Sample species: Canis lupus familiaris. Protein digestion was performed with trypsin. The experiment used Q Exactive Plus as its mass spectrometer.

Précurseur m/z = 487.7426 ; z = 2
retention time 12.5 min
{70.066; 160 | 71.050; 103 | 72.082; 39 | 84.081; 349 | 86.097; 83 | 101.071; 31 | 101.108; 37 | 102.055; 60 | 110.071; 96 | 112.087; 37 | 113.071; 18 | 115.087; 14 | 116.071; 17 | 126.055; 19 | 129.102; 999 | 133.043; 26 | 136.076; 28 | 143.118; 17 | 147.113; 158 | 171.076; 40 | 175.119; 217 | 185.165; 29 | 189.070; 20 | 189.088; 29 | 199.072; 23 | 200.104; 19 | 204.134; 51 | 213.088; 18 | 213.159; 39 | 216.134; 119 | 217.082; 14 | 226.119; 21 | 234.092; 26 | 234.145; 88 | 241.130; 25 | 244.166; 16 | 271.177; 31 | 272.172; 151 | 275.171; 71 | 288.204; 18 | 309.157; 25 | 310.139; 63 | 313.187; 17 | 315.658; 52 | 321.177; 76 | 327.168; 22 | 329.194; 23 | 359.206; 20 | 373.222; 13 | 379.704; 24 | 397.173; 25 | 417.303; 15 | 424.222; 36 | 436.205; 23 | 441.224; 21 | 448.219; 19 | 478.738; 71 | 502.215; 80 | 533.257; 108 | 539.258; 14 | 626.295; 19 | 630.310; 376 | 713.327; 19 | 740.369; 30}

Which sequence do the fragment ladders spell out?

The 2+ precursor at m/z 487.7426 corresponds to a neutral mass of 973.471 Da.

For the y series, read from the C-terminus and start from water plus a proton (19.018):
y1 147.113: +128.095 = K
y2 234.145: +87.032 = S
y3 321.177: +87.032 = S
y4 436.205: +115.028 = D
y5 533.257: +97.052 = P
y6 630.310: +97.053 = P
Final y -> MH+: 344.17 = unidentified residues

Sequence with mass gaps: [344.17 Da]PPDSSK.

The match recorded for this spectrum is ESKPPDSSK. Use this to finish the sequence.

ESK weighs 344.170, for the gap of 344.17.
Its calculated mass is 973.472 Da, and the precursor gives 973.471.

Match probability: 99%
Ion assignments: 70.07 is P immonium, 84.08 is K-NH3 immonium, 101.11 is K immonium, 102.06 is a1, 129.10 is y1-H2O, 147.11 is y1, 189.09 is a2, 199.07 is b2-H2O, 216.13 is y2-H2O, 217.08 is b2, 234.15 is y2, 310.14 is internal PPD, 313.19 is internal SKP, 315.66 is y6(2+), 321.18 is y3, 327.17 is b3-H2O, 379.70 is y7(2+), 397.17 is internal PPDS, 424.22 is b4-H2O, 436.21 is y4, 478.74 is parent-H2O(2+), 533.26 is y5, 630.31 is y6